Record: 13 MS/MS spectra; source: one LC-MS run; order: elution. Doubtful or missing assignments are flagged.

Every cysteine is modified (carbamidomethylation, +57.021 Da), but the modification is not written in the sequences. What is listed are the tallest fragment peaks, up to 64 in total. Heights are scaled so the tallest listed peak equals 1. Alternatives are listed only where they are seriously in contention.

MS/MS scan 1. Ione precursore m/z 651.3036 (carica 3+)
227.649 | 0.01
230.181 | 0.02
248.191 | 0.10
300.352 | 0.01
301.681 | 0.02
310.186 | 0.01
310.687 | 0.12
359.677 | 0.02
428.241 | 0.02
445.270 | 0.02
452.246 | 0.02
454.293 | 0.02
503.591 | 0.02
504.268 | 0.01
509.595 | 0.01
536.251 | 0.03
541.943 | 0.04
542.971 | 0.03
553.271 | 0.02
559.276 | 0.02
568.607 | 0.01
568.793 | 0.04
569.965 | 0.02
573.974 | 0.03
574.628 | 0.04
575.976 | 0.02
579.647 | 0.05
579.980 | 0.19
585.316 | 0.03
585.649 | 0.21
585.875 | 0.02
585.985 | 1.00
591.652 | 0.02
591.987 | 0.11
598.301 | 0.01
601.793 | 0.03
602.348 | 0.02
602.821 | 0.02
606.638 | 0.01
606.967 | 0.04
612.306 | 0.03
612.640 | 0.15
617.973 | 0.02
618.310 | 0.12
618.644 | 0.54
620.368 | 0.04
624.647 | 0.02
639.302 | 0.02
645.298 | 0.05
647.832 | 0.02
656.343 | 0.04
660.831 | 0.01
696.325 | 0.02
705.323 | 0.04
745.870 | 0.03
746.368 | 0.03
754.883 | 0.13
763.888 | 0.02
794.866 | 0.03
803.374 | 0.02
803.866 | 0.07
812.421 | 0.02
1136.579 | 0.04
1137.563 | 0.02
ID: ER(+6.02)R(+6.02)PS(+79.97)PGEMR(+6.02)DQS(+79.97)PK(+4.03) - probable
Mods: a heavy SILAC label on R2, a heavy SILAC label on R3, phosphorylation on S5, a heavy SILAC label on R10, phosphorylation on S13 and a SILAC label on K15 | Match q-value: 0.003 | Source protein: Phostensin (PPP1R18, Q6NYC8) | Residues the ladder does not order: E1-R3, P4-S5, P6-D11, Q12-S13, P14-K15
Peaks accounted for:
248.191	y2
454.293	b3
227.649	b3++
359.677	b5++
705.323	b11++
230.181	y2-H2O
445.270	y4-H3PO4
803.374	y6-NH3
1136.579	y10-H3PO4
568.793	y10-H3PO4++
620.368	b5-H3PO4
310.687	b5-H3PO4++
452.246	b8-H3PO4++
639.302	b10-NH3++
656.343	b11-H3PO4++
696.325	b11-H2O++
803.866	b13-H3PO4++
618.644	precursor-H3PO4+++
645.298	precursor-H2O+++

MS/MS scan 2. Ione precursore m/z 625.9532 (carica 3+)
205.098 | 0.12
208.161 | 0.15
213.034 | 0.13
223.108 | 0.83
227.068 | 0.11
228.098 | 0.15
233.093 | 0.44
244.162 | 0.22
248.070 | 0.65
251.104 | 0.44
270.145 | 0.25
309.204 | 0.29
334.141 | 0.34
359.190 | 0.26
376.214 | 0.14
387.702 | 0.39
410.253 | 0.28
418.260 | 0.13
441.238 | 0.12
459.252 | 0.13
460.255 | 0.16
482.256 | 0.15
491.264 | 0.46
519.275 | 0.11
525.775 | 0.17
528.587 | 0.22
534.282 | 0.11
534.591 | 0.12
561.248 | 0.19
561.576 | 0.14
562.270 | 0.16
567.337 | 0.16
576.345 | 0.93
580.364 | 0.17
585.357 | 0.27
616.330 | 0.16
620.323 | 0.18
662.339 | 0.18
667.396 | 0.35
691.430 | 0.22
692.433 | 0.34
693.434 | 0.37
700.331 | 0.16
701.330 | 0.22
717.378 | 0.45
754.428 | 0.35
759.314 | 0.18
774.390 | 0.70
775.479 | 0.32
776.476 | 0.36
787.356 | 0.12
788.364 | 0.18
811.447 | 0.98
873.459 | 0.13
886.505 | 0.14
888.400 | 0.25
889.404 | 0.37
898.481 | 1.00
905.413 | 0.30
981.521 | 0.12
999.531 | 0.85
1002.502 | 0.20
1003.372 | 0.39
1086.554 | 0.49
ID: R(+6.02)SNS(+79.97)EVEDVGPTSHNR(+6.02) - favoured / R(+6.02)S(+79.97)NSEVEDVGPTSHNR(+6.02) - outside chance
Source protein: Probable ATP-dependent RNA helicase DDX10 (DDX10, Q13206)
Peaks accounted for for the leading candidate:
519.275	y4
620.323	y5
717.378	y6
359.190	y6++
774.390	y7
387.702	y7++
873.459	y8
759.314	b6
562.270	b5-H3PO4
905.413	b8-H3PO4

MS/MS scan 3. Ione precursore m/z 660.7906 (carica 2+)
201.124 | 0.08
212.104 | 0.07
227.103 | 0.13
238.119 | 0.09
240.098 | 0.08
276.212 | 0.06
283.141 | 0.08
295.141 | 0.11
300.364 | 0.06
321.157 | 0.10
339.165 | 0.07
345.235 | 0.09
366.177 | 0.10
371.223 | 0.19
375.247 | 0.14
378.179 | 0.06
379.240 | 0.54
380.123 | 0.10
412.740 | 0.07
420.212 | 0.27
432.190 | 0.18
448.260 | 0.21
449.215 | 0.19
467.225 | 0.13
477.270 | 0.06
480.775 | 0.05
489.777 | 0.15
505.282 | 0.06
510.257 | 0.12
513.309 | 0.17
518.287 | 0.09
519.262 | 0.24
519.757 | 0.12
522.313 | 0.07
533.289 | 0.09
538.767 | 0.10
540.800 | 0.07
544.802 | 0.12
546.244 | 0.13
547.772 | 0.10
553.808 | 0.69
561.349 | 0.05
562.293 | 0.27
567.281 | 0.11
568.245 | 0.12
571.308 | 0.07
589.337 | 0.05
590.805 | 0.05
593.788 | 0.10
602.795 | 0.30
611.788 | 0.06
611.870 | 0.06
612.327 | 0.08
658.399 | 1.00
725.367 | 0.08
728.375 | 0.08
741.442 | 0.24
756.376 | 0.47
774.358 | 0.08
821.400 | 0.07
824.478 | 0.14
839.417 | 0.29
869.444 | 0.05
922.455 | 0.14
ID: AGGPTT(+79.97)PLS(+79.97)PTR(+6.02) - probable
Mods: phosphorylation on T6, phosphorylation on S9 and a heavy SILAC label on R12 | Source protein: Lamin-B1 (LMNB1, P20700) | Residues the ladder does not order: A1-G3, T5-T6, P7-L8, P10-R12
Peaks accounted for:
379.240	y3
546.244	y4
756.376	y6
568.245	y9++
283.141	b4
448.260	y4-H3PO4
561.349	y5-H3PO4
658.399	y6-H3PO4
839.417	y7-H3PO4
420.212	y7-H3PO4++
519.262	y9-H3PO4++
547.772	y10-H3PO4++
366.177	b5-H2O
467.225	b6-H3PO4
212.104	internal GGP
380.123	internal PTT(+79.97)

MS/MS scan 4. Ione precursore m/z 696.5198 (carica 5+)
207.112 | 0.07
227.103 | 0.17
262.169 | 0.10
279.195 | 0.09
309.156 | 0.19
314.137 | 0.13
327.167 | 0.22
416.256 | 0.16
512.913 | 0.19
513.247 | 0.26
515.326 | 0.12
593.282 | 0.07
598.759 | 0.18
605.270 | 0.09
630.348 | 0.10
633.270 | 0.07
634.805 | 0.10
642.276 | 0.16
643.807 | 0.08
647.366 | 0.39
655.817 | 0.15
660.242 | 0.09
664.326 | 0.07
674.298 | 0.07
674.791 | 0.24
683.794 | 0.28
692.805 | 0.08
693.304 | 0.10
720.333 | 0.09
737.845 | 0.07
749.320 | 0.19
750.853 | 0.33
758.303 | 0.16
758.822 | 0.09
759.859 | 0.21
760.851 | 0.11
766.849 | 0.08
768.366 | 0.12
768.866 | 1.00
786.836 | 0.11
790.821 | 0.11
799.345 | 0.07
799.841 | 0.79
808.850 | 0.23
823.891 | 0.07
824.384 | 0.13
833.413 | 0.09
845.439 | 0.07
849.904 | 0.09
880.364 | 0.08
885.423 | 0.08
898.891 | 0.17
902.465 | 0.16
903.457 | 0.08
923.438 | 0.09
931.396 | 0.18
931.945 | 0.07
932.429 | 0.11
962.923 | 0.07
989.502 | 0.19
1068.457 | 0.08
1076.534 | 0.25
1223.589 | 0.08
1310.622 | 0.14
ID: R(+6.02)TNS(+79.97)DSALHQSTMTPTQPESFSSGSQDVHQK(+4.03) - uncertain / R(+6.02)T(+79.97)NSDSALHQSTMTPTQPESFSSGSQDVHQK(+4.03) - outside chance / R(+6.02)TNSDS(+79.97)ALHQSTMTPTQPESFSSGSQDVHQK(+4.03) - outside chance
Source protein: CREB-regulated transcription coactivator 1 (CRTC1, Q6UUV9)
Peaks accounted for for the leading candidate:
279.195	y2
416.256	y3
515.326	y4
630.348	y5
845.439	y7
902.465	y8
989.502	y9
1076.534	y10
1223.589	y11
1310.622	y12
655.817	y12++
720.333	y13++
768.866	y14++
512.913	y14+++
931.945	y17++
660.242	b5
931.396	b8
1068.457	b9
598.759	b10++
642.276	b11++
692.805	b12++
808.850	b14++
262.169	y2-NH3
885.423	y8-NH3
823.891	y15-H2O++
824.384	y15-NH3++
923.438	y17-NH3++
833.413	b8-H3PO4
593.282	b11-H3PO4++
633.270	b11-H2O++
643.807	b12-H3PO4++
683.794	b12-H2O++
749.320	b13-H2O++
759.859	b14-H3PO4++
799.841	b14-H2O++
898.891	b16-H2O++
962.923	b17-H2O++
227.103	internal PE
309.156	internal PTQ-H2O
314.137	internal PES
327.167	internal PTQ
513.247	y14+++ iso1
693.304	b12++ iso1

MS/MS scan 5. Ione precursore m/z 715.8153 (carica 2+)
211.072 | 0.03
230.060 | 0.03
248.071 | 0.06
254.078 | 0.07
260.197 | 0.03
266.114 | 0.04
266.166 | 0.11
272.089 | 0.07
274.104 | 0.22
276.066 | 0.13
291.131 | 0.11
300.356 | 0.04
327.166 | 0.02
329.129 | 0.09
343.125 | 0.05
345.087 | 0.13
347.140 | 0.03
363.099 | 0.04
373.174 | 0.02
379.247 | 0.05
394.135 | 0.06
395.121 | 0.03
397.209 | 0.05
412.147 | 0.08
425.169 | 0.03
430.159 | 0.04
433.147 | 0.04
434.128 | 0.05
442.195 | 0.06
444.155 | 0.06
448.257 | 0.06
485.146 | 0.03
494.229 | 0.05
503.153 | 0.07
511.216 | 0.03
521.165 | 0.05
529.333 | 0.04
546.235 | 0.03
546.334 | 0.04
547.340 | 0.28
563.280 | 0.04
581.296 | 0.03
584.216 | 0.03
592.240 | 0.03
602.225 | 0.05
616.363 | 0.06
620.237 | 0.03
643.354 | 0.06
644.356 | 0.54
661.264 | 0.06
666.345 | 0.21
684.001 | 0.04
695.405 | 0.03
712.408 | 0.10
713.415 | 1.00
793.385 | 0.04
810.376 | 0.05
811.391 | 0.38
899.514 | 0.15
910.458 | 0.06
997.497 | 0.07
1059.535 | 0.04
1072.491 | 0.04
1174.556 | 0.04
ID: SADCSVPS(+79.97)PALDK(+4.03) - secure
Mods: phosphorylation on S8 and a SILAC label on K13 | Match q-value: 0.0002 | Source protein: Protein CBFA2T2 (CBFA2T2, O43439) | Residues the ladder does not order: S1-D3, P7-S8, P9-A10, D12-K13
Peaks accounted for:
266.166	y2
379.247	y3
547.340	y5
811.391	y7
910.458	y8
997.497	y9
274.104	b3
434.128	b4
521.165	b5
620.237	b6
529.333	y5-H2O
616.363	y6-H3PO4
713.415	y7-H3PO4
793.385	y7-H2O
899.514	y9-H3PO4
1059.535	y10-H3PO4
1174.556	y11-H3PO4
503.153	b5-H2O
602.225	b6-H2O
592.240	a6
230.060	internal CS-H2O
248.071	internal CS
276.066	internal DC
329.129	internal CSV-H2O
345.087	internal DCS-H2O
347.140	internal CSV
363.099	internal DCS
397.209	internal PALD
433.147	internal PS(+79.97)PA
546.235	internal PS(+79.97)PAL
661.264	internal PS(+79.97)PALD

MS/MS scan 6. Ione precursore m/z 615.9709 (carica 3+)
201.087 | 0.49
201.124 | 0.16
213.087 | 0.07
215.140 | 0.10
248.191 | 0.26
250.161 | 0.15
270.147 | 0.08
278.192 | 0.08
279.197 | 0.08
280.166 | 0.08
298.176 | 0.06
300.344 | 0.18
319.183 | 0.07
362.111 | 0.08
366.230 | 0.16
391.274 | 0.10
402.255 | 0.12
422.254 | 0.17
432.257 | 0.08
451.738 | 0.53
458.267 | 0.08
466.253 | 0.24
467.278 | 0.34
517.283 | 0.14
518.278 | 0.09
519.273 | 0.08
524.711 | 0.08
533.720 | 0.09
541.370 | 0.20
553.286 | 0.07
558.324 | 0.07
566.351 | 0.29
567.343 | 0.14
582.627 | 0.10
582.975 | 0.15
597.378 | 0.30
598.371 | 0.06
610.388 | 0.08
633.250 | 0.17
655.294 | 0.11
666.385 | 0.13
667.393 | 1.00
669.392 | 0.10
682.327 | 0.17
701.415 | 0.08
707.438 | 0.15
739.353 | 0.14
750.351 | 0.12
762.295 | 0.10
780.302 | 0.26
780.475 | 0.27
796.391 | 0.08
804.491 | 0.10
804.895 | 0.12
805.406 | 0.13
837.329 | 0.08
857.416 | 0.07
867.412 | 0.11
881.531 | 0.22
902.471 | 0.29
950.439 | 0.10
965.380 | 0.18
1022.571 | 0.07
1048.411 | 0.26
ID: R(+6.02)SS(+79.97)FSEGQTLTVTSGAK(+4.03) - favoured / R(+6.02)S(+79.97)SFSEGQTLTVTSGAK(+4.03) - outside chance
Source protein: Run domain Beclin-1-interacting and cysteine-rich domain-containing protein (RUBCN, Q92622)
Peaks accounted for for the leading candidate:
279.197	y3
366.230	y4
467.278	y5
566.351	y6
667.393	y7
780.475	y8
881.531	y9
250.161	b2
780.302	b6
837.329	b7
965.380	b8
533.720	b9++
432.257	y9-H2O++
319.183	b3-H3PO4
466.253	b4-H3PO4
553.286	b5-H3PO4
633.250	b5-H2O
682.327	b6-H3PO4
762.295	b6-H2O
739.353	b7-H3PO4
867.412	b8-H3PO4
1048.411	b9-H2O
524.711	b9-H2O++
201.124	internal TV
215.140	internal TL

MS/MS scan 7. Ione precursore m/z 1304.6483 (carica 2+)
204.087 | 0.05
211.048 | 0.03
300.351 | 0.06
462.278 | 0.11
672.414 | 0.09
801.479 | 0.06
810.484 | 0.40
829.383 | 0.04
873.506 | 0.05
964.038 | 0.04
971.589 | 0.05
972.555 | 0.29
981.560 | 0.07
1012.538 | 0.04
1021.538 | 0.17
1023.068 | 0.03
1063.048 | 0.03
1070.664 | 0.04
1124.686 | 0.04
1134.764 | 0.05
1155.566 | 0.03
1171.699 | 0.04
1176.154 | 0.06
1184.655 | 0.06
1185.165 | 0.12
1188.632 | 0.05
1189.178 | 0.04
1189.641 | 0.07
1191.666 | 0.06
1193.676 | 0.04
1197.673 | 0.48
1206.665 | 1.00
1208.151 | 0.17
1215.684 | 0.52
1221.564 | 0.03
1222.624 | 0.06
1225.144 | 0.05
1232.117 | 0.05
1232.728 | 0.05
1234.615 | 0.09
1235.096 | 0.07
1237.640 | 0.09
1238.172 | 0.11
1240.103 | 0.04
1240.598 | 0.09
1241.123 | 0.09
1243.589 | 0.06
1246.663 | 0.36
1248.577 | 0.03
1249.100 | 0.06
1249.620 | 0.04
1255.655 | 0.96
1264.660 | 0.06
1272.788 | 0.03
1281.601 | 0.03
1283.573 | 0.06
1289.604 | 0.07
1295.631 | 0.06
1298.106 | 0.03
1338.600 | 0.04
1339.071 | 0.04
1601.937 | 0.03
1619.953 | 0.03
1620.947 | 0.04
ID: GQLST(+79.97)PTGS(+79.97)PHLTTVHR(+6.02)PLPPSR(+6.02) - favoured / GQLS(+79.97)TPTGS(+79.97)PHLTTVHR(+6.02)PLPPSR(+6.02) - outside chance
Source protein: Phosphatase and actin regulator 3 (PHACTR3, Q96KR7)
Peaks accounted for for the leading candidate:
462.278	y4
672.414	y6
971.589	y8
1070.664	y9
1171.699	y10
1619.953	y14
810.484	y14++
1021.538	y18++
1155.566	y20++
1601.937	y14-H2O
801.479	y14-H2O++
873.506	y16-H3PO4++
972.555	y18-H3PO4++
1012.538	y18-H2O++
1063.048	y19-H3PO4++
1255.655	precursor-H3PO4++
1295.631	precursor-H2O++
1620.947	y14 iso1

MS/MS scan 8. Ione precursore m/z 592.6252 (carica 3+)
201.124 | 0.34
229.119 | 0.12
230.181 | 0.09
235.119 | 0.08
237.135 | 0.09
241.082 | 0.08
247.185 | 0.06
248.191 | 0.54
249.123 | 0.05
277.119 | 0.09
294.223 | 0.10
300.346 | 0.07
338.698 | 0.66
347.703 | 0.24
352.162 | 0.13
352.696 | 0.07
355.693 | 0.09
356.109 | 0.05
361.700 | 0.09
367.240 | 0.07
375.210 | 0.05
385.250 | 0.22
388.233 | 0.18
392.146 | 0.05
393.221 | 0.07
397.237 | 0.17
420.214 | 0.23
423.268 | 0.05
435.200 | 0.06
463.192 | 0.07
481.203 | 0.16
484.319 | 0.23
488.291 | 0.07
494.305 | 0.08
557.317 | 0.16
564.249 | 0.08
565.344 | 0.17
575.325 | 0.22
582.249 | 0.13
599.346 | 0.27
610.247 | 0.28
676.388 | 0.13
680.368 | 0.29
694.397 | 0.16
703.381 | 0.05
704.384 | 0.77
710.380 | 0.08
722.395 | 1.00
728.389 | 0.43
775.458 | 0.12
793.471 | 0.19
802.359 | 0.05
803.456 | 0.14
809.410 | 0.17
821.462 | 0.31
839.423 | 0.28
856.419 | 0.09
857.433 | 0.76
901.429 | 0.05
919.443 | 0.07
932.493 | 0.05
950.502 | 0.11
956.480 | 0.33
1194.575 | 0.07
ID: ETR(+6.02)IS(+79.97)FVEEDVHPK(+4.03) - probable
Mods: a heavy SILAC label on R3, phosphorylation on S5 and a SILAC label on K14 | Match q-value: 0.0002 | Source protein: Protein ELYS (AHCTF1, Q8WYP5) | Residues the ladder does not order: E1-R3, I4-V7, P13-K14
Peaks accounted for:
248.191	y2
385.250	y3
484.319	y4
599.346	y5
728.389	y6
857.433	y7
393.221	b3
919.443	b7
230.181	y2-H2O
367.240	y3-H2O
710.380	y6-H2O
355.693	y6-H2O++
839.423	y7-H2O
420.214	y7-H2O++
375.210	b3-H2O
488.291	b4-H2O
575.325	b5-H3PO4
722.395	b6-H3PO4
802.359	b6-H2O
361.700	b6-H3PO4++
821.462	b7-H3PO4
901.429	b7-H2O
950.502	b8-H3PO4
1194.575	b10-H3PO4
201.124	internal VE-CO
229.119	internal VE
235.119	internal HP
237.135	internal VH
352.162	internal DVH
481.203	internal EDVH

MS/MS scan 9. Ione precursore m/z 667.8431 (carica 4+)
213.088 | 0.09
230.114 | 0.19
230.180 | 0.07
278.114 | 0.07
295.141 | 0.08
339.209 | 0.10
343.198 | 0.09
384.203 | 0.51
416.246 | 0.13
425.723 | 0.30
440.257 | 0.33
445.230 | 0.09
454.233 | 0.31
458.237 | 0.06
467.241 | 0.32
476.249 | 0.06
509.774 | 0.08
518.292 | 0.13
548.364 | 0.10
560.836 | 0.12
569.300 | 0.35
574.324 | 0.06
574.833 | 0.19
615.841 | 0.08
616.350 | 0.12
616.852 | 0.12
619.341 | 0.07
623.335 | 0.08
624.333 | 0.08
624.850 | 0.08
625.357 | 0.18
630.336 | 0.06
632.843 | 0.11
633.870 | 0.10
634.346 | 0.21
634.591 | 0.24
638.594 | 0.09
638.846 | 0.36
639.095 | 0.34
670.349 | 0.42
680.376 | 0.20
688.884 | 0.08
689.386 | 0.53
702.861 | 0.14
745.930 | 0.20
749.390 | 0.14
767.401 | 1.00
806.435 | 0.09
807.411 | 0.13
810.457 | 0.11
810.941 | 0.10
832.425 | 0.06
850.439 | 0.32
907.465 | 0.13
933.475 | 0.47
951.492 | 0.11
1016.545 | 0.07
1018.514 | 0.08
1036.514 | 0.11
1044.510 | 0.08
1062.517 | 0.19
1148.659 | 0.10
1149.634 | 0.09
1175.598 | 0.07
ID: K(+4.03)PDAK(+4.03)PENFITQIETT(+79.97)PTETASR(+6.02) - secure
Mods: a SILAC label on K1, a SILAC label on K5, phosphorylation on T16 and a heavy SILAC label on R23 | Source protein: Kinetochore-associated protein NSL1 homolog (NSL1, Q96IY1) | Residues the ladder does not order: K1-P2, D3-A4, P6-F9, A21-R23
Peaks accounted for:
339.209	y3
440.257	y4
569.300	y5
670.349	y6
767.401	y7
384.203	y7++
230.180	b2
416.246	b4
548.364	b5
518.292	b9++
1148.659	b10
574.833	b10++
625.357	b11++
689.386	b12++
745.930	b13++
810.457	b14++
574.324	b15+++
749.390	y7-H2O
850.439	y8-H3PO4
425.723	y8-H3PO4++
476.249	y9-H3PO4++
509.774	b9-NH3++
616.350	b11-H2O++
680.376	b12-H2O++
213.088	internal PD
230.114	internal TQ
343.198	internal ITQ
616.852	b11-H2O++ iso1

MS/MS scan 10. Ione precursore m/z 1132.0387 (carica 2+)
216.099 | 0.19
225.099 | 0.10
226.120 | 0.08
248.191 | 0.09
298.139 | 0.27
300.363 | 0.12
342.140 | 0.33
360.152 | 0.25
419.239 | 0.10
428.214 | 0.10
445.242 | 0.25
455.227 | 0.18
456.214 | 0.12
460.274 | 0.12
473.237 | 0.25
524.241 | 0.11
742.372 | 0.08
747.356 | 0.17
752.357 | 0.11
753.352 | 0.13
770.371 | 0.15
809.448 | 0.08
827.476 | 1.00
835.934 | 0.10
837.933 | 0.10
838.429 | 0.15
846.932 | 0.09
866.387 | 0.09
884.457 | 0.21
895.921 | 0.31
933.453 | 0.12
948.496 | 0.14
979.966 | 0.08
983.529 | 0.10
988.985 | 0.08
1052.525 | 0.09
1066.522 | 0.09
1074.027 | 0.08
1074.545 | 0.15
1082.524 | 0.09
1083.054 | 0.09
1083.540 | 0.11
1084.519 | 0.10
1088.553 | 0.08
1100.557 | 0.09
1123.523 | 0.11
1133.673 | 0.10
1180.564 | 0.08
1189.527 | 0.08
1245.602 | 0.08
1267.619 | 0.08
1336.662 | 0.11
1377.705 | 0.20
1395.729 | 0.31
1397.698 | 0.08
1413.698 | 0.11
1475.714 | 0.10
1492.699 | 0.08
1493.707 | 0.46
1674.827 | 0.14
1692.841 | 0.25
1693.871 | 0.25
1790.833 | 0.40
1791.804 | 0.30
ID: NTSGLPAEPESVSS(+79.97)PPTLHMK(+4.03) - probable / NTSGLPAEPESVS(+79.97)SPPTLHMK(+4.03) - outside chance
Mods: phosphorylation on S14 and a SILAC label on K21 | Source protein: MAX gene-associated protein (MGA, Q8IWI9) | Residues the ladder does not order: N1-T2, S3-G4, P6-E8, P9-E10, S11-S14, P15-L18, H19-K21
Peaks accounted for for the leading candidate:
419.239	y3
827.476	y7
1267.619	y11
1493.707	y13
747.356	y13++
1790.833	y16
895.921	y16++
216.099	b2
360.152	b4
473.237	b5
770.371	b8
983.529	y9-H3PO4
1395.729	y13-H3PO4
846.932	y16-H3PO4++
342.140	b4-H2O
455.227	b5-H2O
456.214	b5-NH3
752.357	b8-H2O
445.242	a5
742.372	a8
1083.054	precursor-H3PO4++
1123.523	precursor-NH3++
298.139	internal PAE

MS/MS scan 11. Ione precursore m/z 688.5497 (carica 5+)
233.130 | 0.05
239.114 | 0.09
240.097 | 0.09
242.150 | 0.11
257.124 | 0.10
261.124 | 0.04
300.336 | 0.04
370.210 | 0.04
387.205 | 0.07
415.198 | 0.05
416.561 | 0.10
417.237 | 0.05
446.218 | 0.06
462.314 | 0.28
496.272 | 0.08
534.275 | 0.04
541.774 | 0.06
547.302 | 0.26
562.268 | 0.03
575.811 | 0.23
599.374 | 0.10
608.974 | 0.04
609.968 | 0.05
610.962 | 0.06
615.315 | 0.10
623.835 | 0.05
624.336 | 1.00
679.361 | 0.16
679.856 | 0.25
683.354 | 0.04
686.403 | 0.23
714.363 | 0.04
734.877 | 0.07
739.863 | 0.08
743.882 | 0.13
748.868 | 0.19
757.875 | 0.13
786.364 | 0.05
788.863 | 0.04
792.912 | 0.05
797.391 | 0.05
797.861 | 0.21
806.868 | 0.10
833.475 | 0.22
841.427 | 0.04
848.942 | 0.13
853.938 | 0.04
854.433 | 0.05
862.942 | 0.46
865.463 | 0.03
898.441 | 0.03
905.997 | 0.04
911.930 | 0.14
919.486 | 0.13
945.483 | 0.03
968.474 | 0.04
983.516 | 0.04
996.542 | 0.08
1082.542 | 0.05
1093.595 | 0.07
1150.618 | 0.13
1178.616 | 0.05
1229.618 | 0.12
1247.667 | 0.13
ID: AS(+79.97)PHATPSTLHFPTSPIIQQPGPYFSHPAIR(+6.02) - favoured / ASPHAT(+79.97)PSTLHFPTSPIIQQPGPYFSHPAIR(+6.02) - outside chance
Source protein: Nuclear factor 1 A-type (NFIA, Q12857)
Peaks accounted for for the leading candidate:
462.314	y4
599.374	y5
686.403	y6
833.475	y7
417.237	y7++
996.542	y8
1093.595	y9
547.302	y9++
1150.618	y10
575.811	y10++
1247.667	y11
624.336	y11++
416.561	y11+++
806.868	b15++
911.930	b17++
968.474	b18++
679.361	y12-H2O++
679.856	y12-NH3++
743.882	y13-NH3++
446.218	b5-H3PO4
945.483	b10-H3PO4
1082.542	b11-H3PO4
541.774	b11-H3PO4++
1229.618	b12-H3PO4
615.315	b12-H3PO4++
714.363	b14-H3PO4++
757.875	b15-H3PO4++
797.861	b15-H2O++
862.942	b17-H3PO4++
919.486	b18-H3PO4++
983.516	b19-H3PO4++
233.130	internal PY-CO
242.150	internal IQ
257.124	internal QQ
261.124	internal PY
370.210	internal IQQ
415.198	internal PGPY
562.268	internal PGPYF
683.354	internal PSTLHF

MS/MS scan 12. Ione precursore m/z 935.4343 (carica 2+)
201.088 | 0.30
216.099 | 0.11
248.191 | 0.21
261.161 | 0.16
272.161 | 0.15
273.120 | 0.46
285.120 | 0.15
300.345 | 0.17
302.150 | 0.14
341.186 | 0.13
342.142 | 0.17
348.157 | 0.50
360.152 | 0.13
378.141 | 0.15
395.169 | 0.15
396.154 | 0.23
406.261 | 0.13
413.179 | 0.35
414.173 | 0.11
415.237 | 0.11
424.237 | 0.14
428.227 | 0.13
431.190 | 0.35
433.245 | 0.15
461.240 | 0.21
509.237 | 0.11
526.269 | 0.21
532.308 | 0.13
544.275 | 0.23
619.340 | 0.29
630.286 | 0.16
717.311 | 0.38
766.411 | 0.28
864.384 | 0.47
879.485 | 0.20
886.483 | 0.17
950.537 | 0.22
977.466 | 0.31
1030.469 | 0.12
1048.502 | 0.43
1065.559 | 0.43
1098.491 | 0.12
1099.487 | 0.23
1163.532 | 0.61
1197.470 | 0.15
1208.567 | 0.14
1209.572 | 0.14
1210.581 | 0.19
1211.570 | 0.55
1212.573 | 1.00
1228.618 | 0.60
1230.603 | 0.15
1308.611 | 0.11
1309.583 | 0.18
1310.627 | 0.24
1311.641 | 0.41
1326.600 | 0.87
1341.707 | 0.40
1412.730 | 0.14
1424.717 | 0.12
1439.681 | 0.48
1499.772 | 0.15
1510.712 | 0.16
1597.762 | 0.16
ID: SGQSALYDALFSSQS(+79.97)PK(+4.03) - probable
Mods: phosphorylation on S15 and a SILAC label on K17 | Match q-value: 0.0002 | Residues the ladder does not order: S1-Q3, S13-S15, P16-K17
Peaks accounted for:
248.191	y2
630.286	y5
717.311	y6
864.384	y7
977.466	y8
1048.502	y9
1163.532	y10
1326.600	y11
1439.681	y12
1510.712	y13
1597.762	y14
273.120	b3
360.152	b4
431.190	b5
544.275	b6
532.308	y5-H3PO4
619.340	y6-H3PO4
766.411	y7-H3PO4
879.485	y8-H3PO4
950.537	y9-H3PO4
1065.559	y10-H3PO4
1228.618	y11-H3PO4
1341.707	y12-H3PO4
1412.730	y13-H3PO4
1499.772	y14-H3PO4
342.142	b4-H2O
413.179	b5-H2O
526.269	b6-H2O
216.099	internal QS
261.161	internal LF
272.161	internal SAL

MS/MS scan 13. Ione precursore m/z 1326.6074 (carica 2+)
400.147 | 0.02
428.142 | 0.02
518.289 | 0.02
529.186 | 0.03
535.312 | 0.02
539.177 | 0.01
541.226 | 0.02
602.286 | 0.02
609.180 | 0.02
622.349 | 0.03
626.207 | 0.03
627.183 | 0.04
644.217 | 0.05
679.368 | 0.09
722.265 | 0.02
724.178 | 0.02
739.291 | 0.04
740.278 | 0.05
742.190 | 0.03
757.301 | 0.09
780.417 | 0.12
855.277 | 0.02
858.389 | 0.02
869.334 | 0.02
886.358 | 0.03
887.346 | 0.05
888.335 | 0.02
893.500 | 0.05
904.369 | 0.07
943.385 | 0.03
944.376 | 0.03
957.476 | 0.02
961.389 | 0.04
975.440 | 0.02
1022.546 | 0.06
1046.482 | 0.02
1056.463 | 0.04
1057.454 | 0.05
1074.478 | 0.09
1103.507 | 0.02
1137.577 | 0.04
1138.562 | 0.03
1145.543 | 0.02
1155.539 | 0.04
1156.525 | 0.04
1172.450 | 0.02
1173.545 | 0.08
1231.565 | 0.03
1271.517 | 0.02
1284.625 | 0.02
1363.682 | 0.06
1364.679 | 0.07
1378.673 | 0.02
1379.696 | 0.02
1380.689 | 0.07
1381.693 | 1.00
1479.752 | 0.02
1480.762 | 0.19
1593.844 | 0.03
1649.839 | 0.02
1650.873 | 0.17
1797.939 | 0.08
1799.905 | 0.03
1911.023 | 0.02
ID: SES(+79.97)NEDLFGLVPFDEITGSQQQK(+4.03) - uncertain / S(+79.97)ESNEDLFGLVPFDEITGSQQQK(+4.03) - uncertain
Source protein: BMP-2-inducible protein kinase (BMP2K, Q9NSY1)
Peaks accounted for for the leading candidate:
535.312	y4
622.349	y5
679.368	y6
780.417	y7
893.500	y8
1022.546	y9
1137.577	y10
1284.625	y11
1381.693	y12
1480.762	y13
1593.844	y14
1650.873	y15
1797.939	y16
1911.023	y17
742.190	b6
855.277	b7
1172.450	b10
1271.517	b11
518.289	y4-NH3
1363.682	y12-H2O
1364.679	y12-NH3
400.147	b4-H3PO4
529.186	b5-H3PO4
644.217	b6-H3PO4
724.178	b6-H2O
757.301	b7-H3PO4
904.369	b8-H3PO4
961.389	b9-H3PO4
1074.478	b10-H3PO4
1173.545	b11-H3PO4
602.286	internal PFDEI

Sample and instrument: Derived from Homo sapiens. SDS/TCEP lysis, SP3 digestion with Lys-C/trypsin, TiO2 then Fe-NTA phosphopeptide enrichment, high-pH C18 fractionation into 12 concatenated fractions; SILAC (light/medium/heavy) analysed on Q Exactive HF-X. Sample conditions: strain: Jurkat (CD22BBz CAR clone) co-incubated with NALM6; material: cells; time: 15 min co-incubation; extract: phosphopeptides (TiO2 and Fe-NTA enrichment); fraction: high pH fraction 11. The peptides result from digestion with trypsin. For these measurements the instrument was Q Exactive HF-X and fragmentation was done by HCD.